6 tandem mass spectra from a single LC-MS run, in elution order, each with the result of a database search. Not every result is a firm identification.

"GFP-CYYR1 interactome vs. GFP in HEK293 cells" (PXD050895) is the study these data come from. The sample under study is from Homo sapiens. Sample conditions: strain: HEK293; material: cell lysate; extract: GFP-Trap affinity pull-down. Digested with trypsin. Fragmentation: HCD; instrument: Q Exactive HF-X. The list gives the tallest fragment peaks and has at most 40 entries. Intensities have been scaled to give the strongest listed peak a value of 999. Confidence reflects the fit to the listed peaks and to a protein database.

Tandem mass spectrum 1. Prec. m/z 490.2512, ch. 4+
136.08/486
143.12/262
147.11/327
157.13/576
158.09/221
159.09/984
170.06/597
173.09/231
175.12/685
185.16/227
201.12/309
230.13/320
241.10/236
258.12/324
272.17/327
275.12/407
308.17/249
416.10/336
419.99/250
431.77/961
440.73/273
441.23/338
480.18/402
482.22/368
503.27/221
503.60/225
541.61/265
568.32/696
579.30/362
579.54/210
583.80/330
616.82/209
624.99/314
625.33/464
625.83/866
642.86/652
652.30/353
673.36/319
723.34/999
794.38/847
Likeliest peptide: EGSHSPLDSADVRVHVPR
How sure: strong, 90%
Matched peaks: {"431.77": "y7++", "625.83": "y11++", "794.38": "b15++", "568.32": "y10++", "175.12": "y1", "480.18": "b5-H2O", "272.17": "y2", "158.09": "y1-NH3", "616.82": "y11-H2O++"}

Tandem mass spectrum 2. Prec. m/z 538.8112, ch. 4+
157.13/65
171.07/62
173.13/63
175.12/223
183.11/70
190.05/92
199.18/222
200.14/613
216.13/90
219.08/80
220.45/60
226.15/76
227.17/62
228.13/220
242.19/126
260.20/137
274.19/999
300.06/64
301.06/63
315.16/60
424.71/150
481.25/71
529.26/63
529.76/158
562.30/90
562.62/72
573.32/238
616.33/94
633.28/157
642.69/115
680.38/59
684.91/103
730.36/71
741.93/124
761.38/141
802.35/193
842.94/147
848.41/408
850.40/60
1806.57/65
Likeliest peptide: ILKLPKEEDSANLKPSELK
How sure: strong, 90%
Matched peaks: {"573.32": "y5", "199.18": "a2", "842.94": "y15++", "260.20": "y2", "242.19": "y2-H2O", "642.69": "y17+++", "562.30": "y15+++", "730.36": "y13++", "227.17": "b2", "680.38": "y18+++"}

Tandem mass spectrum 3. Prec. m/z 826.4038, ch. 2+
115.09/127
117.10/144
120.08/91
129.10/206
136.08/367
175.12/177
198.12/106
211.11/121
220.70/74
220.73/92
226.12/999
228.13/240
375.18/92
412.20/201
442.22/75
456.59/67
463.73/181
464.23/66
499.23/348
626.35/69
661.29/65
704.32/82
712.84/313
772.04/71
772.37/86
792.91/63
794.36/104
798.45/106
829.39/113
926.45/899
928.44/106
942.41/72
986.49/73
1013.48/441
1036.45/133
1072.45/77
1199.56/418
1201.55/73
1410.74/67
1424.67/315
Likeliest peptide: VQPQWSPPAGTQPCR
How sure: very strong, 99%
Matched peaks: {"226.12": "internal QP", "926.45": "y9", "1013.48": "y10", "1199.56": "y11", "499.23": "internal PQWS", "1424.67": "y13", "712.84": "y13++", "228.13": "b2", "412.20": "internal PQW", "463.73": "y9++", "175.12": "y1", "211.11": "b2-NH3", "829.39": "y8", "198.12": "internal QP-CO", "375.18": "y3", "704.32": "y13-NH3++"}

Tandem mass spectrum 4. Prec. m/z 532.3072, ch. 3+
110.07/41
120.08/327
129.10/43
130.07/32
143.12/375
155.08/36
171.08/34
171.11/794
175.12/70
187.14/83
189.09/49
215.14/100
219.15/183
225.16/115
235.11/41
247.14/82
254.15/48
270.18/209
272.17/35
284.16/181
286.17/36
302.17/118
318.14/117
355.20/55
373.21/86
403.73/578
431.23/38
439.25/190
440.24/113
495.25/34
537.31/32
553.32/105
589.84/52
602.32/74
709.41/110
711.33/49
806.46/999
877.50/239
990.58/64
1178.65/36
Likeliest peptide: VAVFSTLAPGVLHGAR
How sure: very strong, 99%
Matched peaks: {"806.46": "y8", "171.11": "b2", "403.73": "y8++", "143.12": "a2", "120.08": "immonium F", "877.50": "y9", "270.18": "b3", "439.25": "y9++", "219.15": "internal VF-CO", "284.16": "internal STL-H2O", "302.17": "internal STL", "440.24": "y4", "709.41": "y7", "553.32": "y5", "215.14": "internal TL", "373.21": "internal STLA", "187.14": "internal TL-CO", "247.14": "internal VF", "175.12": "y1", "990.58": "y10", "589.84": "y12++", "189.09": "internal ST", "254.15": "internal PGV", "235.11": "internal FS", "110.07": "immonium H", "286.17": "internal TLA", "1178.65": "y12", "155.08": "internal PG", "171.08": "internal ST-H2O", "537.31": "y11-H2O++"}

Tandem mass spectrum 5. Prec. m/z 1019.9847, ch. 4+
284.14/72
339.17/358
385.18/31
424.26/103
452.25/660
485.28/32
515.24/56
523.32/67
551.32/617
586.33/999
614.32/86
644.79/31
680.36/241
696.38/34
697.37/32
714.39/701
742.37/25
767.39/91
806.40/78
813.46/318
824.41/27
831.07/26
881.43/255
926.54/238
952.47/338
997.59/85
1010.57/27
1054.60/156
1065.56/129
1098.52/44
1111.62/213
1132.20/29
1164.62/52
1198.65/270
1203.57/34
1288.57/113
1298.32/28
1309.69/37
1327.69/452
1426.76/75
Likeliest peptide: NAPWTLTPEFLAEHRIDFVAHDDIPYSSAGSDDVYK
How sure: weak, 60%
Matched peaks: {"1288.57": "y12", "1098.52": "y29+++", "1203.57": "y32+++", "644.79": "y12++", "1132.20": "y30+++"}

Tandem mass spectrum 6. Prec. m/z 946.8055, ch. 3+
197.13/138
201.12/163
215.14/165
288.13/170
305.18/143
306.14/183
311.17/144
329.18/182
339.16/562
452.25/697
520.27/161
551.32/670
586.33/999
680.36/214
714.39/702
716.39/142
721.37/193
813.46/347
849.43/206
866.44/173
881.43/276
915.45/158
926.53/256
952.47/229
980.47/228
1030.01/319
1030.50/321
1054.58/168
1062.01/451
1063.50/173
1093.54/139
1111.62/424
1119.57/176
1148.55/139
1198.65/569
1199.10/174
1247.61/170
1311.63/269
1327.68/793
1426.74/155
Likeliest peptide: ASFITPVPGGVGPM(+15.99)TVAM(+15.99)LMQSTVESAK
How sure: strong, 90%
Matched peaks: {"1327.68": "b14", "1062.01": "y21++", "1030.01": "y21-CH4SO++", "1311.63": "y12", "980.47": "y9", "849.43": "y8", "721.37": "y7", "306.14": "b3", "288.13": "b3-H2O", "201.12": "y2-NH3", "520.27": "b5", "311.17": "internal VPGG", "305.18": "y3", "716.39": "b7", "1093.54": "y10"}